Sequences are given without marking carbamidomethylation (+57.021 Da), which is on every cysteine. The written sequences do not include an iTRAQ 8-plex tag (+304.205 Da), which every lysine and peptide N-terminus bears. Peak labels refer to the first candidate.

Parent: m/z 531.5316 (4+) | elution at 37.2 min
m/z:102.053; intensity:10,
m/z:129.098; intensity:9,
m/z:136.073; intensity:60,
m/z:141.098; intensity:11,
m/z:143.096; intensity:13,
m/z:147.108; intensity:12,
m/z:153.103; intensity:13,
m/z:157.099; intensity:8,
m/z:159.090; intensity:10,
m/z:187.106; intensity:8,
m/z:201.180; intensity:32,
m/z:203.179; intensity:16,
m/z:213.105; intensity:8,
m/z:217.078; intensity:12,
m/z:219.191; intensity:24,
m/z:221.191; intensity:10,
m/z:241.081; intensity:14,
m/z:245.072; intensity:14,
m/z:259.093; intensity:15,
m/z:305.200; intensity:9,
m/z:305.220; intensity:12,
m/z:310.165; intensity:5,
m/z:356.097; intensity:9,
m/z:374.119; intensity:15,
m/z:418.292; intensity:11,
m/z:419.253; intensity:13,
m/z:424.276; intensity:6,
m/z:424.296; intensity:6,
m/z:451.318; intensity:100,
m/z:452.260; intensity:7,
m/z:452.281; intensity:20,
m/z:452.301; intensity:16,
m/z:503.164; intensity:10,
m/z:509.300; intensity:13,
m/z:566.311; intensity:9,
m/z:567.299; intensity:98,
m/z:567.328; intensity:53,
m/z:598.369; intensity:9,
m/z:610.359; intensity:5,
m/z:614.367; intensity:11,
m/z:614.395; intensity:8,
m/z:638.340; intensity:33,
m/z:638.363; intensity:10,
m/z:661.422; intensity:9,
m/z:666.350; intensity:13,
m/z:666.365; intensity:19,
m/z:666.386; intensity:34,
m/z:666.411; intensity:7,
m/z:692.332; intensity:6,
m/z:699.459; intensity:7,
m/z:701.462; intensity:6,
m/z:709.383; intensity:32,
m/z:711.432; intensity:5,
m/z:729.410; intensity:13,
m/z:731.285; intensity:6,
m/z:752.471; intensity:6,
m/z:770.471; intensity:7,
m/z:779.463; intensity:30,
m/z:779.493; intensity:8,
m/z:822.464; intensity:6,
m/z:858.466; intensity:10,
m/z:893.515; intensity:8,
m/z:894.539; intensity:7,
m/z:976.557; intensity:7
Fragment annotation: 451.318 [y1] | 729.410 [y3] | 858.466 [y4] | 452.281 [b1] | 567.299 [b2] | 666.386 [b3] | 779.463 [b4] | 374.119 [internal-N[Deamidated]EE] | 503.164 [internal-N[Deamidated]EEE]
Putative IDs:
* FDVLIN[Deamidated]EEEDYK - 70%
* FDVLINEEEDYK with an M+1 precursor - 20%

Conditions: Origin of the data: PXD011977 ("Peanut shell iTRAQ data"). Organism of origin: Arachis hypogaea. Sample conditions: run type: fraction series; material: shell; extract: high-pH reversed-phase peptide fraction; itraq channels: mixed treatment conditions. Peptides were produced with trypsin as the protease. Spectrometer: TripleTOF 5600.